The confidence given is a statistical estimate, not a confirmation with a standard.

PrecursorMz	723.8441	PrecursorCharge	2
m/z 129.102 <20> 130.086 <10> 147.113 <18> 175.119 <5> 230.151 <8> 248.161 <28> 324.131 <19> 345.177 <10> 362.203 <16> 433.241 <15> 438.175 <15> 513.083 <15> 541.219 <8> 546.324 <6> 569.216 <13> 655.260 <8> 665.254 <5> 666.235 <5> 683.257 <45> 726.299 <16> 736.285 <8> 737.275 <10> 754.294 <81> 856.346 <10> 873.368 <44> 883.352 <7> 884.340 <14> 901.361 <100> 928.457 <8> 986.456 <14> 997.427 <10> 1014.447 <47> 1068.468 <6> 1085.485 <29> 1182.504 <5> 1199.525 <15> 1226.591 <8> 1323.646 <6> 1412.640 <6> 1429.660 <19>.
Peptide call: [Carbamidomethyl]-EHNMNAFLANTK
Confidence: weak, 60%
Could also be: EH[Carbamidomethyl]NMNAFLANTK [very weak, 10%]
Peak annotations for the leading candidate:
mz,ion
901.361,b7
754.294,b6
1014.447,b8
683.257,b5
873.368,a7
1085.485,b9
248.161,y2
129.102,y1-H2O
324.131,b2
147.113,y1
726.299,a6
362.203,y3
438.175,b3
433.241,y4
1199.525,b10
884.340,b7-NH3
986.456,a8
569.216,b4
737.275,b6-NH3
130.086,y1-NH3
345.177,y3-NH3
997.427,b8-NH3
655.260,a5
230.151,y2-H2O
736.285,b6-H2O
541.219,a4
883.352,b7-H2O
546.324,y5
666.235,b5-NH3
1182.504,b10-NH3

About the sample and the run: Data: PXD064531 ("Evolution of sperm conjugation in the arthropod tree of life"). The study traces how sperm conjugation evolved across arthropods and uses comparative proteomics of spermatostyles (sperm conjugate structures) from true bugs to test for molecular convergence with beetles. Spermatostyles pooled from several males were prepared in two replicate samples per species, each split into four gel slices. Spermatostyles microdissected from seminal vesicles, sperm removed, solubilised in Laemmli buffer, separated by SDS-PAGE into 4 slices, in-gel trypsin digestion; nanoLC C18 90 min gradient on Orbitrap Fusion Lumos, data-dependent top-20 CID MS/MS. Sample conditions: organism: Cuerna striata; material: spermatostyles (pooled from several males); extract: SDS-PAGE gel slice, in-gel tryptic digest; fraction: gel slice 2. Protein cleavage by trypsin. Acquisition was done on Orbitrap Fusion Lumos.